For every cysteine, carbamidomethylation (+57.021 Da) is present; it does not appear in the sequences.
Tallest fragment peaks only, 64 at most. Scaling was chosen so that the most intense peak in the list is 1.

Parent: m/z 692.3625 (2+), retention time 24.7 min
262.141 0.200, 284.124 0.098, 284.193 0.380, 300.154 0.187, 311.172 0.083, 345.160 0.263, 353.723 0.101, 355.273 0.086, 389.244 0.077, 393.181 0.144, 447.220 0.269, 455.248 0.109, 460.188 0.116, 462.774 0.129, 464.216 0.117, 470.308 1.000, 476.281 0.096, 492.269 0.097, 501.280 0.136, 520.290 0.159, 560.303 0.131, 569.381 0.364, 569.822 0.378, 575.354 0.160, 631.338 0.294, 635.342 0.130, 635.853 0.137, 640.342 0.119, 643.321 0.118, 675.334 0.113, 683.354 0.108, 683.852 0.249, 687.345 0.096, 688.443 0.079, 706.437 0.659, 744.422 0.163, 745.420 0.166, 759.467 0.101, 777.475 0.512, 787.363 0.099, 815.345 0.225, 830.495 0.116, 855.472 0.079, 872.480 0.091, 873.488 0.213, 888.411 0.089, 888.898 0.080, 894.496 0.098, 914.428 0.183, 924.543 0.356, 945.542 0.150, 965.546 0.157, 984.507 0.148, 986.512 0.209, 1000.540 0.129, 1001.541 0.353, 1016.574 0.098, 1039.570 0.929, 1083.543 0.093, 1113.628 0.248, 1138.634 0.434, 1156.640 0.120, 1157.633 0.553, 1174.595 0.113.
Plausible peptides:
1. NMVDFAHVPVVR (0.99)
Modifications: none
Molecular formula: C62H98N18O16S
Monoisotopic mass: 1382.7129 Da
Precursor mass error: -1.8 ppm
Explained intensity: 48%
Backbone bonds with an ion: 8 of 11
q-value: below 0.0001
Observed mass: 1382.710 Da
Order taken from the database: P9-R12
Peak assignments:
345.160,b3
353.723,y6++
389.244,y7++
460.188,b4
462.774,y8++
470.308,y4
520.290,y9++
569.381,y5
569.822,y10++
635.342,y11++
683.354,p-H2O++
683.852,p-NH3++
706.437,y6
777.475,y7
815.345,b7
914.428,b8
924.543,y8
1039.570,y9
1138.634,y10
Probable co-eluting peptide: ILGVQQIAIGGADK (2+), giving y2 262.141, y5 447.220, y6 560.303, y7 631.338, y8 744.422, y9 872.480, y10 1000.540, y12 1156.640

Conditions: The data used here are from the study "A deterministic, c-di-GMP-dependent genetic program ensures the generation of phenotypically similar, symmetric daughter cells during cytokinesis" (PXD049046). The sample comes from Myxococcus xanthus. Sample conditions: material: cells; treatment: biotin 100 µM and cephalexin 35 µg/ml; time: 4 h; medium: 1% CTT liquid medium; extract: streptavidin enrichment of biotinylated proteins, on-bead tryptic digest. Cleavage enzyme: trypsin. Mass spectrometer Orbitrap Exploris 480, fragmentation HCD.